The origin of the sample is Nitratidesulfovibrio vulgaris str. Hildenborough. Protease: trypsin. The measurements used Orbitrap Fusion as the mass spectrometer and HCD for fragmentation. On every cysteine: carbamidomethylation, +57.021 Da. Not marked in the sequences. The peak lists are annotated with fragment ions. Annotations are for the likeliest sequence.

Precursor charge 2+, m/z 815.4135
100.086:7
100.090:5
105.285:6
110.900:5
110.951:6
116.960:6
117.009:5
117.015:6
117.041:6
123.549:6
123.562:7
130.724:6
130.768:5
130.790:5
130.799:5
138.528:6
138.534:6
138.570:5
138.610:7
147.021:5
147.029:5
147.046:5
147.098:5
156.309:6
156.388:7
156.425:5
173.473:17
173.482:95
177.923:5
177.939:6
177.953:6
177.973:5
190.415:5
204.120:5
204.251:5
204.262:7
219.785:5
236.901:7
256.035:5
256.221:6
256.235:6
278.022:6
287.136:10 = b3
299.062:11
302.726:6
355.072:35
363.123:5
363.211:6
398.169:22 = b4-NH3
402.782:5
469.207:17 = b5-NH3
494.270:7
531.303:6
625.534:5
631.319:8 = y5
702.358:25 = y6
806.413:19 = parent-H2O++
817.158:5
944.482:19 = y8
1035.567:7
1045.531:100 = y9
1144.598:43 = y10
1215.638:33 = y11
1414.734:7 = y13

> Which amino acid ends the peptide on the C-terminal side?
Arginine (R).

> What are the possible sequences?
QSAQAVTELAEQAQR (prob. 0.99)

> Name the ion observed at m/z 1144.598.
The annotation at m/z 1144.598 is y10, which stands for the last 10 residues (VTELAEQAQR), charge 1+.